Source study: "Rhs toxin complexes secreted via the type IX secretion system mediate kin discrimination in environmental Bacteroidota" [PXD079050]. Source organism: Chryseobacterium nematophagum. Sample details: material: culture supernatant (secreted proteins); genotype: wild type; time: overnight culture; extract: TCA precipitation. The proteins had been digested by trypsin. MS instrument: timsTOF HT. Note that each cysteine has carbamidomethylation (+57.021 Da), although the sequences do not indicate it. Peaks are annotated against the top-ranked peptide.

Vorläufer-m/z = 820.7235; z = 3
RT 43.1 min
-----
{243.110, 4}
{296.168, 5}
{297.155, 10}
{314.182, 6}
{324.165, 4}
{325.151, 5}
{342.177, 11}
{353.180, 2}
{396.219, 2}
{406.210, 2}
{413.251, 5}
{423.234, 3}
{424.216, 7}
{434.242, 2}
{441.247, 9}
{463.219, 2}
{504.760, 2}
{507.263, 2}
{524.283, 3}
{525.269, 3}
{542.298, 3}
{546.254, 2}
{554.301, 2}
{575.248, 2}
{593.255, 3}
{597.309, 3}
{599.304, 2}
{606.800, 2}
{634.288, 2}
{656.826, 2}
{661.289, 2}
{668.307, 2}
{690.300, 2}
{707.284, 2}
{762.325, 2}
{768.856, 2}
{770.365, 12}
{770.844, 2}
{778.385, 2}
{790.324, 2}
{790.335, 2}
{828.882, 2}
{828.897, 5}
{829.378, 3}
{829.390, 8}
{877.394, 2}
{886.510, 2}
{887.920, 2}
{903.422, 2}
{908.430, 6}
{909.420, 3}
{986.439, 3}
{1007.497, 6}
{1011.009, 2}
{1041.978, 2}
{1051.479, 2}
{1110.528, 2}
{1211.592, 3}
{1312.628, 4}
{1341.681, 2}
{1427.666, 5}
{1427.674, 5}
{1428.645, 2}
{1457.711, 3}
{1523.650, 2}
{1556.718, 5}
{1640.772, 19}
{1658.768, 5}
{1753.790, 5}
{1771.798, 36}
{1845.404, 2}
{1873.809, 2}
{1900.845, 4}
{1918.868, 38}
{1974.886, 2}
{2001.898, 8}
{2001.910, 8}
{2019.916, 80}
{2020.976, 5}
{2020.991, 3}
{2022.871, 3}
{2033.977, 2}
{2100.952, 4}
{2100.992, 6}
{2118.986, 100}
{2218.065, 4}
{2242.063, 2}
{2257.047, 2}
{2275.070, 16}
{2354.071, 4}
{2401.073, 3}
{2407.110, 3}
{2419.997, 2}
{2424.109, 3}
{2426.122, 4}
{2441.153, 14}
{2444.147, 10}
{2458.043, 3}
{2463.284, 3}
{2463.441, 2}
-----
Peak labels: 243.110 is b3; 314.182 is a4; 324.165 is b4-H2O; 325.151 is b4-NH3; 342.177 is b4; 413.251 is a5; 423.234 is b5-H2O; 424.216 is b5-NH3; 434.242 is y4; 441.247 is b5; 463.219 is int. VTFD; 524.283 is b6-H2O; 525.269 is b6-NH3; 542.298 is b6; 597.309 is y5; 656.826 is y12^2+; 828.882 is y15^2+; 829.378 is y15^2+ isotope; 877.394 is y16-H2O^2+; 908.430 is y8; 1007.497 is y9; 1051.479 is y19-NH3^2+; 1211.592 is y11; 1312.628 is y12; 1427.666 is y13; 1753.790 is y16-H2O; 1771.798 is y16; 1900.845 is y17-H2O; 1918.868 is y17; 2001.898 is y18-H2O; 2019.916 is y18; 2100.952 is y19-H2O; 2118.986 is y19; 2218.065 is y20; 2257.047 is y21-H2O; 2275.070 is y21
Leading candidate: ANGVVTFDTQDTGFVHSSYGMVK - 98%
Mods: none
Calculated monoisotopic mass: 2459.1427 Da
Error: +2.4 ppm
Explained intensity: 64%
Bonds covered: 14 of 22
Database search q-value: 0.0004
Specificity: one end was not made by the enzyme
Residues whose order the peaks leave open: A1-N2, T9-Q10, G13-F14, H16-S18, G20-K23